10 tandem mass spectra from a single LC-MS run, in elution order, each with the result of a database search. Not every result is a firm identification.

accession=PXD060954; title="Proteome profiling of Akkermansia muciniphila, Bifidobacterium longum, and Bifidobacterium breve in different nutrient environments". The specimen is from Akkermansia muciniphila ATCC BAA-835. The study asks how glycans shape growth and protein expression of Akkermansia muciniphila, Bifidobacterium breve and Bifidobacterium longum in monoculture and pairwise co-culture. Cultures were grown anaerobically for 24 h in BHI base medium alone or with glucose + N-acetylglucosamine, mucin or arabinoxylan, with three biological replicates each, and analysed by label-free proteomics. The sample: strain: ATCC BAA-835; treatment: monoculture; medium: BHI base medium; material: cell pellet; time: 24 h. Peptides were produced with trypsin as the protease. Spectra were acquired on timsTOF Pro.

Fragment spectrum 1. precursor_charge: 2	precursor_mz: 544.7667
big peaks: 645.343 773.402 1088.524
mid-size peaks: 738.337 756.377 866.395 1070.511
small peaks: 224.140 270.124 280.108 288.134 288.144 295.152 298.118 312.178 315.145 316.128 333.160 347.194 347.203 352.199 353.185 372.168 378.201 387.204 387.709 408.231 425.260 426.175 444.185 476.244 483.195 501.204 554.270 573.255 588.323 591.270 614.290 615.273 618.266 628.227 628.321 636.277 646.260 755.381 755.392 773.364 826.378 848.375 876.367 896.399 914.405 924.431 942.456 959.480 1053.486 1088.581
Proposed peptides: {"EWQGYLHR": "firm"}
Ion assignments:
312.178 → y2
425.260 → y3
588.323 → y4
645.343 → y5
773.402 → y6
387.204 → y6^2+
959.480 → y7
316.128 → b2
444.185 → b3
501.204 → b4
914.405 → b7
295.152 → y2-17
408.231 → y3-17
628.321 → y5-17
756.377 → y6-17
942.456 → y7-17
298.118 → b2-18
426.175 → b3-18
483.195 → b4-18
646.260 → b5-18
896.399 → b7-18
288.134 → a2
1088.524 → parent
315.145 → WQ internal
372.168 → WQG internal

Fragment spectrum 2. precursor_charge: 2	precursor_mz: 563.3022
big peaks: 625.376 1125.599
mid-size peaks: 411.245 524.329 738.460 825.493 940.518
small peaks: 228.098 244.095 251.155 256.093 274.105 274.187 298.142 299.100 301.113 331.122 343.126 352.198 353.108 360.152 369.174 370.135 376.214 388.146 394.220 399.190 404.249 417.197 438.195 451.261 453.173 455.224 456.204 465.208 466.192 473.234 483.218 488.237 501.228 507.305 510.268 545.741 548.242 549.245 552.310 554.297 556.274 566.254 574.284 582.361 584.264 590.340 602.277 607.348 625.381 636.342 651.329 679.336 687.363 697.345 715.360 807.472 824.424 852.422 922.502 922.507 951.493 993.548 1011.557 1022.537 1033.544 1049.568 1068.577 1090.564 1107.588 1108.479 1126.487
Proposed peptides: {"GGADSITLHVR": "firm"}
Ion assignments:
274.187 → y2
411.245 → y3
524.329 → y4
625.376 → y5
738.460 → y6
825.493 → y7
940.518 → y8
1011.557 → y9
1068.577 → y10
301.113 → b4
388.146 → b5
501.228 → b6
602.277 → b7
715.360 → b8
852.422 → b9
951.493 → b10
394.220 → y3-17
507.305 → y4-17
922.507 → y8-18
993.548 → y9-18
370.135 → b5-18
483.218 → b6-18
584.264 → b7-18
697.345 → b8-18
360.152 → a5
473.234 → a6
574.284 → a7
687.363 → a8
824.424 → a9
554.297 → parent-18^2+
1125.599 → parent
256.093 → ADS-18 internal
274.105 → ADS internal
331.122 → GADS internal
352.198 → TLH internal
417.197 → DSIT internal

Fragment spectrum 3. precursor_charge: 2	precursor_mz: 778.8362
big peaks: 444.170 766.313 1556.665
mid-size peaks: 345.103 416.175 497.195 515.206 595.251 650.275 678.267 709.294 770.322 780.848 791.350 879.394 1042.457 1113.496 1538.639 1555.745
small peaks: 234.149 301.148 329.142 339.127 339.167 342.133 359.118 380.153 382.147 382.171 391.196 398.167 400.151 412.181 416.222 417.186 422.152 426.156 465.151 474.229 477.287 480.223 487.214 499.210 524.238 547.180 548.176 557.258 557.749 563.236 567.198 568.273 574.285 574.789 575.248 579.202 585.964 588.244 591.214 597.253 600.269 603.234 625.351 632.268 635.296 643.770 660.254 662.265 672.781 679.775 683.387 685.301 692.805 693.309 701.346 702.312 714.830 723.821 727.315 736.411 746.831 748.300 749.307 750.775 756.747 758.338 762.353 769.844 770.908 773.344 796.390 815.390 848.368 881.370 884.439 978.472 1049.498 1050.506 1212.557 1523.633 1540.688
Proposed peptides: {"DGDGVAYLGNDGTM[Oxidation]R": "firm"}
Ion assignments:
480.223 → y4
595.251 → y5
709.294 → y6
766.313 → y7
879.394 → y8
1042.457 → y9
1113.496 → y10
557.258 → y10^2+
1212.557 → y11
635.296 → y12^2+
692.805 → y13^2+
345.103 → b4
444.170 → b5
515.206 → b6
678.267 → b7
791.350 → b8
848.368 → b9
416.222 → y4-64
702.312 → y7-64
748.300 → y7-18
1049.498 → y10-64
426.156 → b5-18
497.195 → b6-18
660.254 → b7-18
773.344 → b8-18
416.175 → a5
487.214 → a6
650.275 → a7
746.831 → parent-64^2+
769.844 → parent-18^2+
770.322 → parent-17^2+
1556.665 → parent
329.142 → GDGV internal
391.196 → GVAY internal
1050.506 → y10-64 isotope

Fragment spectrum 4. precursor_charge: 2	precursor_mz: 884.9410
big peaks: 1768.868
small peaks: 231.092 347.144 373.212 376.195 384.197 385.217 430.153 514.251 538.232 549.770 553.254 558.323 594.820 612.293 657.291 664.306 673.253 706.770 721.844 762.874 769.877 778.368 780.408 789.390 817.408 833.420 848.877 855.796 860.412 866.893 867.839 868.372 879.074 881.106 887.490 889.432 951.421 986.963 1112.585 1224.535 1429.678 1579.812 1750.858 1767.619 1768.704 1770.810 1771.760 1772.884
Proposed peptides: {"HFVEGSPTLEDLAPEK": "tentative"}
Ion assignments:
373.212 → y3
1112.585 → y10
384.197 → b3
657.291 → b6
1768.868 → parent

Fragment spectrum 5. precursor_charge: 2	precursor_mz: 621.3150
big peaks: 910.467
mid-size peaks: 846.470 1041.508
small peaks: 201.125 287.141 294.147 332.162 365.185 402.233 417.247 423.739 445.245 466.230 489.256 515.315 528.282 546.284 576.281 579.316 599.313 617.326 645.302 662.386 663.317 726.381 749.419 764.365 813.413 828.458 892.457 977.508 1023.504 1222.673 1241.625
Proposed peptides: {"SLMPSFITAM[Oxidation]K": "firm"}
Ion assignments:
294.147 → y2
365.185 → y3
466.230 → y4
579.316 → y5
726.381 → y6
813.413 → y7
910.467 → y8
1041.508 → y9
201.125 → b2
332.162 → b3
663.317 → b6
402.233 → y4-64
515.315 → y5-64
662.386 → y6-64
749.419 → y7-64
846.470 → y8-64
892.457 → y8-18
977.508 → y9-64
1023.504 → y9-18
645.302 → b6-18
1241.625 → parent
445.245 → PSFI internal
617.326 → PSFITA internal

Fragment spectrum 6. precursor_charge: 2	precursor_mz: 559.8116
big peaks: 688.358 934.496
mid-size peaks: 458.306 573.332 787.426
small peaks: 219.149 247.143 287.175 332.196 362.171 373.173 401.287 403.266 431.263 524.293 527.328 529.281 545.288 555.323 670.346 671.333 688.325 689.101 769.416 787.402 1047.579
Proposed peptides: {"AIFLGAEELR": "good"}
Ion assignments:
787.426 → y7
934.496 → y8
1047.579 → y9
524.293 → y9^2+
332.196 → b3
573.332 → b6
769.416 → y7-18
555.323 → b6-18
431.263 → IFLG internal

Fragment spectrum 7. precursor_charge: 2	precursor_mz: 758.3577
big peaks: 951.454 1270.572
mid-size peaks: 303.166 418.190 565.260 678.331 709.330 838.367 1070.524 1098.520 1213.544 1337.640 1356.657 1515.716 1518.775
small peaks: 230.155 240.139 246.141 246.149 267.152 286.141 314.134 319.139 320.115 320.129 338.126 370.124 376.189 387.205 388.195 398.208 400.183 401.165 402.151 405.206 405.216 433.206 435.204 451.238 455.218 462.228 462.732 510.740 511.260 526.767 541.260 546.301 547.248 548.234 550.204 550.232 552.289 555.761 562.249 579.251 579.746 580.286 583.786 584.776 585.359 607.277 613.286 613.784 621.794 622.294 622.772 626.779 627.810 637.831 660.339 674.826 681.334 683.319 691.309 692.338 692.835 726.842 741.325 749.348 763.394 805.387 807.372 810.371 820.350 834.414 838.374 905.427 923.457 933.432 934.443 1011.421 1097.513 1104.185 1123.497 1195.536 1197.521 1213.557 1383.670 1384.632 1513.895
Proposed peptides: {"FFREEELFDGLN": "firm"}
Ion assignments:
246.141 → y2
303.166 → y3
418.190 → y4
565.260 → y5
451.238 → b3
580.286 → b4
709.330 → b5
838.374 → b6
951.454 → b7
1098.520 → b8
1213.557 → b9
607.277 → b9^2+
1270.572 → b10
1383.670 → b11
692.338 → b11^2+
286.141 → y3-17
400.183 → y4-18
401.165 → y4-17
547.248 → y5-18
548.234 → y5-17
660.339 → y6-18
691.309 → b5-18
820.350 → b6-18
933.432 → b7-18
934.443 → b7-17
541.260 → b8-17^2+
1195.536 → b9-18
626.779 → b10-18^2+
683.319 → b11-18^2+
267.152 → a2
552.289 → a4
681.334 → a5
810.371 → a6
923.457 → a7
1070.524 → a8
749.348 → parent-18^2+
1515.716 → parent
376.189 → LFD internal
433.206 → LFDG internal
692.835 → b11^2+ isotope

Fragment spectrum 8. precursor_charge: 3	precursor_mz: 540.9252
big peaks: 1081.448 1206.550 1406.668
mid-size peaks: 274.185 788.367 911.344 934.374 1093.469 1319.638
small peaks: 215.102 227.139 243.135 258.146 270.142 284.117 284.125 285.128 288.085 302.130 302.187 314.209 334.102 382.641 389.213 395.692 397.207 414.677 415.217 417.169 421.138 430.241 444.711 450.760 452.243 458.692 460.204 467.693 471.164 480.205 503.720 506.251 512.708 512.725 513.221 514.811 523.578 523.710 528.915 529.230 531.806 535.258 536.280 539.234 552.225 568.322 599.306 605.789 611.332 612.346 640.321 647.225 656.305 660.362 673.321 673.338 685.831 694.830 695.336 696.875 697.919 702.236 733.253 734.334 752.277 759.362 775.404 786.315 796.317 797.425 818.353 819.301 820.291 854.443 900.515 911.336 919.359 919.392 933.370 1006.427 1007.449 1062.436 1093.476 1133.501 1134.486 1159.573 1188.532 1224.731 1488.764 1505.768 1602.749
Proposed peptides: {"DVSLLSSMDHFDVR": "firm"}
Ion assignments:
274.185 → y2
389.213 → y3
536.280 → y4
673.338 → y5
788.367 → y6
919.392 → y7
460.204 → y7^2+
1006.427 → y8
503.720 → y8^2+
1093.476 → y9
1206.550 → y10
1319.638 → y11
1406.668 → y12
215.102 → b2
302.130 → b3
415.217 → b4
656.305 → y5-17
1188.532 → y10-18
694.830 → y12-18^2+
284.125 → b3-18
397.207 → b4-18
535.258 → parent-17^3+
421.138 → SSMD internal
471.164 → SMDH internal
695.336 → y12-18^2+ isotope

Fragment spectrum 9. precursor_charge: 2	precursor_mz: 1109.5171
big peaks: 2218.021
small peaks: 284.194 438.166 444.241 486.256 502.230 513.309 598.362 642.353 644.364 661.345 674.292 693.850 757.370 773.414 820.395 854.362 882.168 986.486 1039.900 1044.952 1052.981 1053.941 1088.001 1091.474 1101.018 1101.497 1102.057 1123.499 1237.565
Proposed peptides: {"IGLLDNFC[Carbamidomethyl]MGNPEDPAELGR": "good"}
Ion assignments:
642.353 → y6
757.370 → y7
1052.981 → y19^2+
284.194 → b3
773.414 → b7
2218.021 → parent

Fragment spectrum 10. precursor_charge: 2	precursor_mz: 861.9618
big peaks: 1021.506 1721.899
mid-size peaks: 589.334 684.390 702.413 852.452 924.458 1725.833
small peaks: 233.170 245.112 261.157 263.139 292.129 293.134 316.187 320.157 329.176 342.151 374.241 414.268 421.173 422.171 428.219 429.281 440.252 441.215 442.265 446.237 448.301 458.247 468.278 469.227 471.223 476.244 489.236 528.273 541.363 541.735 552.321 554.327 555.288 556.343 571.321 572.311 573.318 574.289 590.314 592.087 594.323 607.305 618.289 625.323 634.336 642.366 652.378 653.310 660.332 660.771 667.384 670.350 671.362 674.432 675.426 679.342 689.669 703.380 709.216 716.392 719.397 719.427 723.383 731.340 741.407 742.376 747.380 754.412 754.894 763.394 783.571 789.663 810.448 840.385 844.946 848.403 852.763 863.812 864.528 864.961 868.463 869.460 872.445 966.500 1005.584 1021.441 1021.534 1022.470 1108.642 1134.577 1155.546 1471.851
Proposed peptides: {"FLLTNLPPDYNFIR": "good"}
Ion assignments:
924.458 → y7
1021.506 → y8
1134.577 → y9
261.157 → b2
374.241 → b3
589.334 → b5
702.413 → b6
723.383 → y12-17^2+
571.321 → b5-18
572.311 → b5-17
684.390 → b6-18
442.265 → LLTN internal